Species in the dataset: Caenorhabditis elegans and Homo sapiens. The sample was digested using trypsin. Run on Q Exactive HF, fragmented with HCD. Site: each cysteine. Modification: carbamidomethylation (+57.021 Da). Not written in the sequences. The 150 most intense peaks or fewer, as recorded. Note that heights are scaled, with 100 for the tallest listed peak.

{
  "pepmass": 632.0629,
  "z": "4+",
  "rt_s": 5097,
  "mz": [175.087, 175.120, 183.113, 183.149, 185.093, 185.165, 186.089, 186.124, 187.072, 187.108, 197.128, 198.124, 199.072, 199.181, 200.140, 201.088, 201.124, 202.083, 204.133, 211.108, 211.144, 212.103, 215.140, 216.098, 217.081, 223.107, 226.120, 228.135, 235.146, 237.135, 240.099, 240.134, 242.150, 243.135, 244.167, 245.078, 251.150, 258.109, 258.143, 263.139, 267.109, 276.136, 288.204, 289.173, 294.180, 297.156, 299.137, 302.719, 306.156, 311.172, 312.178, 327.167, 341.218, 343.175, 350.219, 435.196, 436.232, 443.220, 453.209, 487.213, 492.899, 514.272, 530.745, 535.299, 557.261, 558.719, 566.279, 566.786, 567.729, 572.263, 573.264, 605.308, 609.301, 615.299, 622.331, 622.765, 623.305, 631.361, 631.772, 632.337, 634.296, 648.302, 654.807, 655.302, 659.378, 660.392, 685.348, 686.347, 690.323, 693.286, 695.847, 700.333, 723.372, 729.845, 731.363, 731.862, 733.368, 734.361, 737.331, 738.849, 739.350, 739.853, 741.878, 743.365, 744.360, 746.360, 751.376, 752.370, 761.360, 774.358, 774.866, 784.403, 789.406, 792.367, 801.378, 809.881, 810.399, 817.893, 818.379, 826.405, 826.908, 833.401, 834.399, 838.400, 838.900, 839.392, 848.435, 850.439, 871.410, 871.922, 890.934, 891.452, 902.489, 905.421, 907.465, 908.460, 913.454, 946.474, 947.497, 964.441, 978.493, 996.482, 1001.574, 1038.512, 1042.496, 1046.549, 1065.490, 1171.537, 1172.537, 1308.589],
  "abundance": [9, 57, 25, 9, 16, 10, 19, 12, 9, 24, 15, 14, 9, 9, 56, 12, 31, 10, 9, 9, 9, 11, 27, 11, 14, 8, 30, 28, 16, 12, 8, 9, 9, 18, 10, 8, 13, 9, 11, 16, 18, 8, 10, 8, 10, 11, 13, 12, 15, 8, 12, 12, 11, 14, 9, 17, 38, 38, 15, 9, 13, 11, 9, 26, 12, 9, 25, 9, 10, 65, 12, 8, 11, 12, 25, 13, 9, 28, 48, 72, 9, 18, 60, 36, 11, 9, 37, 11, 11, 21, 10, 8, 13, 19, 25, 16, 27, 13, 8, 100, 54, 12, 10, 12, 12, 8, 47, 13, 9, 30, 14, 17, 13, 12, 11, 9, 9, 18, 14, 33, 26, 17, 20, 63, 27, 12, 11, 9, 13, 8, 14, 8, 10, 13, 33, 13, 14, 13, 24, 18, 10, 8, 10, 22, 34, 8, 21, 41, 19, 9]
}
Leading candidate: NAIHVSEVGAAPAHEEEVIEMHR, 99%
PTMs: none | Chemical formula: C107H169N33O36S | Precursor mass error: +3.8 ppm | Matched intensity: 50% | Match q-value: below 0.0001 | Taxon: Caenorhabditis elegans
Assigned peaks: 175.120 is y1+, 312.178 is y2+, 443.220 is y3+, 572.263 is y4+, 685.348 is y5+, 343.175 is y5++, 784.403 is y6+, 913.454 is y7+, 1042.496 is y8+, 1171.537 is y9+, 1308.589 is y10+, 654.807 is y10++, 690.323 is y11++, 738.849 is y12++, 492.899 is y12+++, 774.358 is y13++, 809.881 is y14++, 838.400 is y15++, 186.089 is b2+, 436.232 is b4+, 535.299 is b5+, 622.331 is b6+, 751.376 is b7+, 850.439 is b8+, 907.465 is b9+, 978.493 is b10+, 871.410 is b17++, 729.845 is y12-H2O++, 801.378 is y14-NH3++, 605.308 is b6-NH3+, 733.368 is b7-H2O+, 734.361 is b7-NH3+, 833.401 is b8-NH3+, 187.108 is internal VS, 199.072 is internal SE-H2O, 215.140 is internal IE-CO, 217.081 is internal SE, 228.135 is internal VGA, 237.135 is internal HV, 240.134 is internal AAP, 243.135 is internal IE, 251.150 is internal IH, 267.109 is internal HE, 297.156 is internal GAAP, 306.156 is internal PAH, 311.172 is internal AAPA, 350.219 is internal IHV, 435.196 is internal PAHE, 453.209 is internal HVSE, 693.286 is internal PAHEEE, 573.264 is y4+ 13C, 686.347 is y5+ 13C, 739.350 is y12++ 13C, 739.853 is y12++ 13C2, 774.866 is y13++ 13C, 838.900 is y15++ 13C, 1172.537 is y9+ 13C